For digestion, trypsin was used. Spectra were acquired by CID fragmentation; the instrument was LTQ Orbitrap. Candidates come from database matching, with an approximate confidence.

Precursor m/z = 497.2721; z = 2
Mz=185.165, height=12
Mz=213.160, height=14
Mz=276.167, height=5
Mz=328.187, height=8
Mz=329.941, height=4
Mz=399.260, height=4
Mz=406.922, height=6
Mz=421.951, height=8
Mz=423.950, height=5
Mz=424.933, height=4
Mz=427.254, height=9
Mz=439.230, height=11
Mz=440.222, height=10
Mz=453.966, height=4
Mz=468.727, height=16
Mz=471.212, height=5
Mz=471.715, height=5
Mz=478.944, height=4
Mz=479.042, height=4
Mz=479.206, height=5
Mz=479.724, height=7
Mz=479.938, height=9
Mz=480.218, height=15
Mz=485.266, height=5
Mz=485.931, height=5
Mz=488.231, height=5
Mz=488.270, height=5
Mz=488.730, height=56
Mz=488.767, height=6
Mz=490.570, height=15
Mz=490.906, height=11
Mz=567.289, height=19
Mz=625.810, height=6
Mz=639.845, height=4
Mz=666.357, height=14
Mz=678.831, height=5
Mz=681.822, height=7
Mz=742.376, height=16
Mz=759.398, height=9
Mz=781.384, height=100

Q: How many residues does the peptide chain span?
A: The peptide has 8 residues.

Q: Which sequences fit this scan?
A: {"LVDVQYTR": "very high, 99%"}

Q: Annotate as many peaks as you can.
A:
185.165	a2
213.160	b2
276.167	y2
328.187	b3
399.260	a4
427.254	b4
439.230	y3
488.270	precursor-H2O^2
488.767	precursor-H2O^2 iso1
567.289	y4
666.357	y5
781.384	y6

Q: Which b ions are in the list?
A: b2, b3 and b4.

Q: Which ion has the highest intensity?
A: At m/z 781.384 the ion is y6, which denotes the last 6 residues (DVQYTR), charge 1+.

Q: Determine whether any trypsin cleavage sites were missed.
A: None.

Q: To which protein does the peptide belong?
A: UvrABC system protein B (uvrB, P67424), residues 180 to 187.